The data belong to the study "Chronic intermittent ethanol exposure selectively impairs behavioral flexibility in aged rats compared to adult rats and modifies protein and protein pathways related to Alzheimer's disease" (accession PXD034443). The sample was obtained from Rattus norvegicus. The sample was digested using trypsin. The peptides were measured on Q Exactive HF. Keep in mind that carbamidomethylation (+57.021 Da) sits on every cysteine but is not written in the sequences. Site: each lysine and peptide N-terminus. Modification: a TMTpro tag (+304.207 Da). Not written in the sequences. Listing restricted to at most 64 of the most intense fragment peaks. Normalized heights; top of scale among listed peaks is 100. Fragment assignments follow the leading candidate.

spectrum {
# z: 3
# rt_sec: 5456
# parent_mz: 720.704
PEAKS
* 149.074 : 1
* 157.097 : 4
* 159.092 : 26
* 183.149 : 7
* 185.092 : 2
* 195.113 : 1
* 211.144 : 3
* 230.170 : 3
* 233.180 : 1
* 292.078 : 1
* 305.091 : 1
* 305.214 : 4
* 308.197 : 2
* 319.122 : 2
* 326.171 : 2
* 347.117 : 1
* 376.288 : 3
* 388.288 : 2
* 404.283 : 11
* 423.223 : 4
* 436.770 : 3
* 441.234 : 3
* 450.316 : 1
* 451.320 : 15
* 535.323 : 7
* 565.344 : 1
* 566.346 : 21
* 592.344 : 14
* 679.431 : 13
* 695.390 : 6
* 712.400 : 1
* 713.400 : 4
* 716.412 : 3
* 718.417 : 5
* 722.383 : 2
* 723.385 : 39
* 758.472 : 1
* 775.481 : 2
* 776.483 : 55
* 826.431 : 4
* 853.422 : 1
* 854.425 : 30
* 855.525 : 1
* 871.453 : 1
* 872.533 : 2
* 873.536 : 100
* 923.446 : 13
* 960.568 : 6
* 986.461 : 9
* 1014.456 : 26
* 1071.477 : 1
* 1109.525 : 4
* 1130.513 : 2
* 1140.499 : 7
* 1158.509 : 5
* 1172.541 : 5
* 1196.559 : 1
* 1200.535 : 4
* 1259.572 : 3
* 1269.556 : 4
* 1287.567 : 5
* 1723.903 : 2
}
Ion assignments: 451.32 [y1], 566.35 [y2], 679.43 [y3], 776.48 [y4], 873.54 [y5], 960.57 [y6], 404.28 [b1], 535.32 [b2], 592.34 [b3], 723.39 [b4], 854.43 [b5], 1014.46 [b6], 1200.54 [b7], 1287.57 [b8], 758.47 [y4-H2O], 855.53 [y5-H2O], 1269.56 [b8-H2O], 376.29 [a1], 695.39 [a4], 826.43 [a5], 986.46 [a6], 1172.54 [a7], 1259.57 [a8], 157.10 [internal-SP-CO], 183.15 [internal-PL-CO], 185.09 [internal-SP], 195.11 [internal-PP], 211.14 [internal-PL], 292.08 [internal-MC], 308.20 [internal-PPL], 319.12 [internal-CW-CO], 326.17 [internal-PLD], 347.12 [internal-CW], 423.22 [internal-PPLD], 159.09 [imm. W], 305.21 [cleaved tag]
Top candidate: VMGMMCWSPPLDK (confident)
PTMs: only the fixed ones | Chemical formula: C83[13C]14H156N18[15N]4O24S4 | Calculated monoisotopic mass: 2159.0897 Da | Explained intensity: 86% | Cleavages seen: 12 of 12 | Cleavage: one end was not made by the enzyme